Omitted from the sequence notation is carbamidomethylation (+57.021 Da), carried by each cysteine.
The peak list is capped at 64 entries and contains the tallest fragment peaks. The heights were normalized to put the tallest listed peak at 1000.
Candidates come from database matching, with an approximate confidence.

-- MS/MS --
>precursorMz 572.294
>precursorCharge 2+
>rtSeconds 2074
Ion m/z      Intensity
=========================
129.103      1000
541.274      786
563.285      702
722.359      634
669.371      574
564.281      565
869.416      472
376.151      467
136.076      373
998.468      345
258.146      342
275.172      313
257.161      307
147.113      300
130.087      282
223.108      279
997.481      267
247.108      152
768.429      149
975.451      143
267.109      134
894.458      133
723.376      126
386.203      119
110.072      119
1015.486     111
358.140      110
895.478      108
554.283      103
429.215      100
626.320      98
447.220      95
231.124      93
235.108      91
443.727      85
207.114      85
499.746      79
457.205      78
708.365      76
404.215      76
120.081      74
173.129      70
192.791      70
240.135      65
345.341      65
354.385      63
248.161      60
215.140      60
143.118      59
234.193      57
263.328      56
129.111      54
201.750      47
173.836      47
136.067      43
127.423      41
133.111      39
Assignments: y1 +K = 147.11, y2 +Q = 275.17, y3 +E = 404.22, y4 +H = 541.27, y5 +K = 669.37, b3 +(pyro)-QYT = 376.15, b7 = 869.42, b8 +Q = 997.48, y1-H2O = 129.10, y1-NH3 = 130.09, y2-H2O = 257.16, y2-NH3 = 258.15, y3-H2O = 386.20, b3-H2O = 358.14, b4-H2O = 457.21, b6-H2O = 722.36, a2 = 247.11, precursor-H2O 2+ = 563.29, internal-HE = 267.11, immonium H = 110.07, immonium Y = 136.08
Candidate: (pyro)-QYTVKHEQK (prob. 99%)
Modifications: cyclisation to pyroglutamate on the N-terminus; Monoisotopic mass: 1142.5720 Da; Protein: Calreticulin-3 (CALR3, Q96L12); Protein positions: 94-102; Taxon: Homo sapiens; Observed mass: 1142.573 Da; Order taken from the database: Q1-T3

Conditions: The sample was sourced from Homo sapiens. Peptide fragmentation: HCD.